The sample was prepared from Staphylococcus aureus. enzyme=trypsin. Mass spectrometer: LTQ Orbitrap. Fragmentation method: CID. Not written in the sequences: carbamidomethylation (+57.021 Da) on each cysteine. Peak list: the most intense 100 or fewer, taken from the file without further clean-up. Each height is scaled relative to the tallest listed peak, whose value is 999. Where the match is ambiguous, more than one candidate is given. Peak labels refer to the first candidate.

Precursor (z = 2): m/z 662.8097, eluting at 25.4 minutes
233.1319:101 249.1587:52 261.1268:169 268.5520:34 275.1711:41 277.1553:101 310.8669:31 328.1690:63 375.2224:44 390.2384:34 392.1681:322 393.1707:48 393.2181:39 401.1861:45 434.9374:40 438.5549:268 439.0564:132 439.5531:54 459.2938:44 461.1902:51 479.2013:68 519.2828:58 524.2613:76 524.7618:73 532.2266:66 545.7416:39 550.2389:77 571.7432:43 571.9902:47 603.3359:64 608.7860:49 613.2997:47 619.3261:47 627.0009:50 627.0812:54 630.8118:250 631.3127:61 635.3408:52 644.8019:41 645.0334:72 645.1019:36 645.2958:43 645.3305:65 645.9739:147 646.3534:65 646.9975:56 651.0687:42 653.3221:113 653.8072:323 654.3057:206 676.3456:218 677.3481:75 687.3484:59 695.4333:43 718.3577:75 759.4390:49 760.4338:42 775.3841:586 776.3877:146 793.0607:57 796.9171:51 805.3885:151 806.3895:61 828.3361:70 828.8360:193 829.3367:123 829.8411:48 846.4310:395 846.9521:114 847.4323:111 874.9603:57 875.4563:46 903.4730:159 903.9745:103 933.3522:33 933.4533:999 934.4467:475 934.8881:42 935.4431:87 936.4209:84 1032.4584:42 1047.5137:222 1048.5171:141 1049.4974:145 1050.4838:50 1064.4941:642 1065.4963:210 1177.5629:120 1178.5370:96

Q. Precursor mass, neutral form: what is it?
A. 1323.605 Da, found by subtracting 1.00728 from the m/z and multiplying the difference by 2.

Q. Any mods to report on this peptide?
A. Yes, the peptide carries oxidation on M1.

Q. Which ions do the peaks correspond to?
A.
375.2224 y3 +VEK
603.3359 y5 +DI
718.3577 y6 +D
775.3841 y7 +G
846.4310 y8 +A
933.4533 y9 +S
1064.4941 y10 +M
1177.5629 y11 +L
261.1268 b2 +M(+15.99)L
392.1681 b3 +M
479.2013 b4 +S
550.2389 b5 +A
328.1690 b3-CH4SO
461.1902 b4-H2O
532.2266 b5-H2O
233.1319 a2
630.8118 p-CH4SO^2
653.8072 p-H2O^2
393.1707 b3 13C
631.3127 p-CH4SO^2 13C
654.3057 p-H2O^2 13C
776.3877 y7 13C
847.4323 y8 13C
1065.4963 y10 13C

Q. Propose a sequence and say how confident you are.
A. M(+15.99)LMSAGDDIVEK
P(correct): 99%

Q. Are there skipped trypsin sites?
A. Zero missed sites.

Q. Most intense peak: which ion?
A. The peak at m/z 933.4533 belongs to y9, i.e. the last 9 residues (SAGDDIVEK), charge 1+.

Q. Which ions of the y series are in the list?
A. y3, y5, y6, y7, y8, y9, y10 and y11.

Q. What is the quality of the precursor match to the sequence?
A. Calc. m/z 662.8098, error -0.1 ppm.